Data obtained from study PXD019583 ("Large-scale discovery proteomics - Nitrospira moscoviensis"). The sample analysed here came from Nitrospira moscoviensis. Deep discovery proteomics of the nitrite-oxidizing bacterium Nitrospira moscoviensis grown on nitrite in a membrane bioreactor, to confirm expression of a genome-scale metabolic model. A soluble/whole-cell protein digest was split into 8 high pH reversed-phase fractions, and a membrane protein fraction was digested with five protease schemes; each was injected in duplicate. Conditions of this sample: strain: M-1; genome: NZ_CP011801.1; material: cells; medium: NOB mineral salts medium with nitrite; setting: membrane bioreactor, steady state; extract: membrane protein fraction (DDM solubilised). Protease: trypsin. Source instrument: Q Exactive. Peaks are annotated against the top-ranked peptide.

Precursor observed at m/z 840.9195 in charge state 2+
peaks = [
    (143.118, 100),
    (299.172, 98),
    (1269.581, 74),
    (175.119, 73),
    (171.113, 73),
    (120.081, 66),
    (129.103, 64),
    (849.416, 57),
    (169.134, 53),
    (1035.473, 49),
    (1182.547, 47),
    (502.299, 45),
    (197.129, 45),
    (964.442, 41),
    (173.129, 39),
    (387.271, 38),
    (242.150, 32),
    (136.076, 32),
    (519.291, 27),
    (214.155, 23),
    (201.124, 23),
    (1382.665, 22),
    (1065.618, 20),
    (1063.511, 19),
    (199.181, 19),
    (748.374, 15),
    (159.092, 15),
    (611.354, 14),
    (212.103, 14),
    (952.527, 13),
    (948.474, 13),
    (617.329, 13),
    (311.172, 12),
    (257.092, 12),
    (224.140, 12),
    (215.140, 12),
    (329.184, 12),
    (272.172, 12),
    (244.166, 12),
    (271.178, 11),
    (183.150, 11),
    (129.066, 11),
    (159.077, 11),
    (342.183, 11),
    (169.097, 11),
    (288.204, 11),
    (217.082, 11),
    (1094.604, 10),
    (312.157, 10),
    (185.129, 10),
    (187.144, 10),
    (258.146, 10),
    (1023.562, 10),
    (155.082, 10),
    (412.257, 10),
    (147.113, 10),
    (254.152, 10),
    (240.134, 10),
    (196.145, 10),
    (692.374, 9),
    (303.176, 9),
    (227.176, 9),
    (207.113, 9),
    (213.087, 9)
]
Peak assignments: 120.081 is immonium F; 143.118 is a2; 171.113 is b2; 173.129 is int. LS-28; 175.119 is y1; 201.124 is int. LS; 214.155 is int. IQ-28; 217.082 is int. DT; 242.150 is int. IQ; 271.178 is a3; 288.204 is y2; 299.172 is b3; 311.172 is int. QLS-18; 329.184 is int. QLS; 387.271 is y3; 412.257 is b4; 502.299 is y4; 617.329 is y5; 748.374 is y6; 849.416 is y7; 964.442 is y8; 1035.473 is y9; 1182.547 is y10; 1269.581 is y11; 1382.665 is y12
Match: GIQLSFADTMDDVIR (prob. 0.99)
Formula: C72H117N19O25S | Precursor error: +3.3 ppm | Source protein: Lon protease (lon, A0A0K2GGH6) | Precursor neutral mass: 1679.824 Da | Stretches of unproven order: G1-I2